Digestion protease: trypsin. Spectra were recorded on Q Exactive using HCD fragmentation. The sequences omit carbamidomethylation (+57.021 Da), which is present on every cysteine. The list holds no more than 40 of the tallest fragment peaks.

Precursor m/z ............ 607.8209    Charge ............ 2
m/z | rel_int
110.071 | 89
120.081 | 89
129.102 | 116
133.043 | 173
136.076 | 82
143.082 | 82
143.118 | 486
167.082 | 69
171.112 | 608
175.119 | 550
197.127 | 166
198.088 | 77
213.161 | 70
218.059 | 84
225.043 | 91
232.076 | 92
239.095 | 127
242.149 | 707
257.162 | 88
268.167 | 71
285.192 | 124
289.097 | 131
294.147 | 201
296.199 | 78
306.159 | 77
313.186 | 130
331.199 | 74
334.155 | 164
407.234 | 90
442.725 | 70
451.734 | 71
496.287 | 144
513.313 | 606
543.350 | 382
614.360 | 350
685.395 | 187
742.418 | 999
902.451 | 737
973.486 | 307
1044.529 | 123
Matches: {"GLAACGATPLQR": "confident"}
Error: +2.9 ppm
Explained intensity: 75%
Backbone bonds with an ion: 8 of 11
Order not shown by the fragments: G1-L2, P9-Q11
Labelled peaks:
m/z 133.043: immonium C(cam)
m/z 143.082: internal AA
m/z 143.118: a2
m/z 171.112: b2
m/z 175.119: y1
m/z 218.059: internal CG
m/z 232.076: internal AC
m/z 242.149: b3
m/z 285.192: a4
m/z 289.097: internal ACG
m/z 313.186: b4
m/z 442.725: y8-H2O^2
m/z 496.287: y4-NH3
m/z 513.313: y4
m/z 614.360: y5
m/z 685.395: y6
m/z 742.418: y7
m/z 902.451: y8
m/z 973.486: y9
m/z 1044.529: y10